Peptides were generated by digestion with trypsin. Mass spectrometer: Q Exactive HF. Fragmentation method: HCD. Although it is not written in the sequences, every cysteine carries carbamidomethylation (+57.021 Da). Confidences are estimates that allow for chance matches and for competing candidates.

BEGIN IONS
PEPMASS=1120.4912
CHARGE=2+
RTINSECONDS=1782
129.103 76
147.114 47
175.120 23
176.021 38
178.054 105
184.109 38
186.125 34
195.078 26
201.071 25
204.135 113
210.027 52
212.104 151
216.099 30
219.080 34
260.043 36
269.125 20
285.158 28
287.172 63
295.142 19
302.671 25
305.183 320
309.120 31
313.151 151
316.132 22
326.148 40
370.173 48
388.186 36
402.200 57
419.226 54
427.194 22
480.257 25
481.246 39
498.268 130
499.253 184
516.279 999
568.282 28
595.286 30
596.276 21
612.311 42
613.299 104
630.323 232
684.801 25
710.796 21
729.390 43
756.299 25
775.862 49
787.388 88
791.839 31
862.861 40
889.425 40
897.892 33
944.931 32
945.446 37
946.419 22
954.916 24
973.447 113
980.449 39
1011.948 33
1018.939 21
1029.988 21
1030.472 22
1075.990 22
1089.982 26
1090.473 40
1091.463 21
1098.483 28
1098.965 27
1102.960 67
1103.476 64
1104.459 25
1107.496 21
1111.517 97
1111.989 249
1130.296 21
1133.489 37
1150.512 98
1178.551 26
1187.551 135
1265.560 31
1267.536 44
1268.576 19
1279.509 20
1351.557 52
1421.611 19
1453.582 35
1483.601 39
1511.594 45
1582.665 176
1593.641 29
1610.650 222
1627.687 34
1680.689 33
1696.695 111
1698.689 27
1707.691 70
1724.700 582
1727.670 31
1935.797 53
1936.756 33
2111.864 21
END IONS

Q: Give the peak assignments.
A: y1-H2O 129.10 | y1 147.11 | int NP-CO 184.11 | y2-H2O 186.13 | b2-H2O 201.07 | y2 204.14 | int NP 212.10 | int NT 216.10 | b2 219.08 | int LNG 285.16 | y3-H2O 287.17 | int PNT-H2O 295.14 | y3 305.18 | int PNT 313.15 | int NPN 326.15 | int PNTG 370.17 | y4-NH3 402.20 | y4 419.23 | int NPNT 427.19 | y5-H2O 498.27 | y5-NH3 499.25 | y5 516.28 | y6-H2O 612.31 | y6-NH3 613.30 | y6 630.32 | y7 729.39 | b12++ 756.30 | b7 787.39 | b14++ 862.86 | y8 889.43 | y15++ 897.89 | y16++ 954.92 | b9 973.45 | b17++ 1018.94 | y9-NH3 1090.47 | y9 1107.50 | p-NH3++ 1111.99 | b10 1133.49 | y10 1267.54 | b11 1351.56 | y12 1453.58 | a12 1483.60 | b12 1511.59 | a13 1582.67 | b13-NH3 1593.64 | b13 1610.65 | a14 1696.70 | b14-NH3 1707.69 | b14 1724.70 | b16 1935.80

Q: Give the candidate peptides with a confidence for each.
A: MSLNGQRGECW[Dioxidation]CVNPNTGK
Assignment confidence: 90%